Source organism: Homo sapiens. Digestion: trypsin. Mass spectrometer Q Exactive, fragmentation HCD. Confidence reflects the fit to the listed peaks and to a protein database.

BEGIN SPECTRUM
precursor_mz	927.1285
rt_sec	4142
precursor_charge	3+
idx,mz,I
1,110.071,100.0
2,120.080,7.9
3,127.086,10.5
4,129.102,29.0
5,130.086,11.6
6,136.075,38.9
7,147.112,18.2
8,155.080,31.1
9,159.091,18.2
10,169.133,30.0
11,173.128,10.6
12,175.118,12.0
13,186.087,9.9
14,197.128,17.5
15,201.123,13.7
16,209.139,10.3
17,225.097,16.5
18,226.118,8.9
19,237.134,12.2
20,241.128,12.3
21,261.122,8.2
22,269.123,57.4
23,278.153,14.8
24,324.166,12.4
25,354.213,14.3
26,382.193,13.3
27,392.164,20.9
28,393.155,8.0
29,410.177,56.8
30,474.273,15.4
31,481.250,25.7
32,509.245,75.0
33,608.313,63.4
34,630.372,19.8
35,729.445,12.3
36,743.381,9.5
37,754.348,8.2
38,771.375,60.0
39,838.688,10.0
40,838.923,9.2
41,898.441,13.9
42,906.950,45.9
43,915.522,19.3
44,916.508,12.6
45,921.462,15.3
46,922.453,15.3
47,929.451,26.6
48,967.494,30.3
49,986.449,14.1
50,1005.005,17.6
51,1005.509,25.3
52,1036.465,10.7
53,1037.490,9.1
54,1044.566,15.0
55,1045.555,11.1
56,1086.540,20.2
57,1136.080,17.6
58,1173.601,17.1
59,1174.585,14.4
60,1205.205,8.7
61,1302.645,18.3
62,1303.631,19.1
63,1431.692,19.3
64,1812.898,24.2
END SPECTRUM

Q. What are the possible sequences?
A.
* NASHVVYPVPGNLEEEEWVRPVMK: very strong, 99%

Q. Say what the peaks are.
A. y(1) at 147.112 | y(2) at 278.153 | y(4) at 474.273 | y(5) at 630.372 | y(6) at 729.445 | y(7) at 915.522 | y(8) at 1044.566 | y(9) at 1173.601 | y(10) at 1302.645 | y(11) at 1431.692 | y(15) at 1812.898 | y(15)^2 at 906.950 | y(17)^2 at 1005.005 | y(18)^2 at 1086.540 | y(19)^2 at 1136.080 | b(2) at 186.087 | b(4) at 410.177 | b(5) at 509.245 | b(6) at 608.313 | b(7) at 771.375 | b(9) at 967.494 | y(1)-H2O at 129.102 | y(1)-NH3 at 130.086 | y(2)-NH3 at 261.122 | y(15)-NH3^2 at 898.441 | b(4)-H2O at 392.164 | b(4)-NH3 at 393.155 | b(7)-NH3 at 754.348 | a(5) at 481.250 | a(7) at 743.381 | parent-NH3^3 at 921.462 | internal PG-CO at 127.086 | internal PG at 155.080 | internal PV-CO at 169.133 | internal PV at 197.128 | internal HV-CO at 209.139 | internal SH at 225.097 | internal HV at 237.134 | internal PGN at 269.123 | internal SHV at 324.166 | immonium H at 110.071 | immonium Y at 136.075 | immonium W at 159.091 | y(17)^2 13C at 1005.509

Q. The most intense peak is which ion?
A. The ion at m/z 110.071 is immonium H, corresponding to the immonium ion of histidine.

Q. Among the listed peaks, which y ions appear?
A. y1, y2, y4, y5, y6, y7, y8, y9, y10, y11, y15, y17, y18 and y19.

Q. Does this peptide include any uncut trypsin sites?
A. There are none.

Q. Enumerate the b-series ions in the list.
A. b2, b4, b5, b6, b7 and b9.